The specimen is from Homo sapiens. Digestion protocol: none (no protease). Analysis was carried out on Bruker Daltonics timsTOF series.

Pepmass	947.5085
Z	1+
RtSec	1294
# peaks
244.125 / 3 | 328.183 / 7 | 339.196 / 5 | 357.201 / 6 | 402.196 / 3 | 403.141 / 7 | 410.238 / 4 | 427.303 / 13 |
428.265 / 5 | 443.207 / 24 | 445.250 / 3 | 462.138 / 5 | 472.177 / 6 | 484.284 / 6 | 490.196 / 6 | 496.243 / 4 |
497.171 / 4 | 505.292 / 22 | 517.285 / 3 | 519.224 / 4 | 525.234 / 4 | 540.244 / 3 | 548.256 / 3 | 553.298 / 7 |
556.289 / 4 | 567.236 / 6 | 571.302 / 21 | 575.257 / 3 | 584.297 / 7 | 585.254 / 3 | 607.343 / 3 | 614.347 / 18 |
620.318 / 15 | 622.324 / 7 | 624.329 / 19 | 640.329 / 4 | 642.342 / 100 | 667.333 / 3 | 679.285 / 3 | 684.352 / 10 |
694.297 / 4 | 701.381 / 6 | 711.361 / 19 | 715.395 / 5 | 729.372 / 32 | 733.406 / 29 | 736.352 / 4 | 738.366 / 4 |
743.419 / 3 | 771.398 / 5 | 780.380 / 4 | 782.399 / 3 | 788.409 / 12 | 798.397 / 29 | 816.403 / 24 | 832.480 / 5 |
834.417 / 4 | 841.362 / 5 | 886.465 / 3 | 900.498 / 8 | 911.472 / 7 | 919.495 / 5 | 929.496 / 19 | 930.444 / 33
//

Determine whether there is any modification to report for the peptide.
None to report.

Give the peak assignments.
ion	m/z
y5+	505.292
y6+ +D	620.318
y7+ +L	733.406
y8+ +V	832.480
b3+ +DVL	328.183
b4+ +D	443.207
b5+ +K	571.302
b6+ +A	642.342
b7+ +S	729.372
b8+ +S	816.403
y7-H2O+	715.395
b5-H2O+	553.298
b6-H2O+	624.329
b7-H2O+	711.361
b8-H2O+	798.397
a6+	614.347
a7+	701.381
a8+	788.409
parent-H2O+	929.496
internal DK	244.125
internal DKAS	402.196

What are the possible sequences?
1) DVLDKASSL (90%)

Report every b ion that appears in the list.
b3, b4, b5, b6, b7 and b8.

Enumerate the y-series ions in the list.
y5, y6, y7 and y8.

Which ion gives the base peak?
The signal at m/z 642.342 corresponds to b6+, namely the first 6 residues (DVLDKA), charge 1+.